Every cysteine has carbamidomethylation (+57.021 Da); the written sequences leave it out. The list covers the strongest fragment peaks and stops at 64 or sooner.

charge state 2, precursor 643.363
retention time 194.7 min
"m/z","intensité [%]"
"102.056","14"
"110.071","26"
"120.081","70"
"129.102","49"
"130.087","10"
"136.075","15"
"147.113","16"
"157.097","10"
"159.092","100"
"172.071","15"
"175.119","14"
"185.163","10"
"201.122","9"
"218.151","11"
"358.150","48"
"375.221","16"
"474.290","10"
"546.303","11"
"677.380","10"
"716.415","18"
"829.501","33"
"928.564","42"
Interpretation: NGWVLLEVLDK (confidence 50%) or NGWVLLEVIDK (confidence 50%)
I/L variants: identical fragment masses.
Observed mass: 1284.711 Da
Marked peaks (top candidate): 159.092 = immonium W; 129.102 = y1-H2O; 358.150 = b3; 928.564 = y8; 829.501 = y7; 716.415 = y6; 375.221 = y3; 147.113 = y1; 172.071 = b2; 102.056 = immonium E; 474.290 = y4; 130.087 = y1-NH3

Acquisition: Protein cleavage by trypsin. Spectrometer: Q Exactive.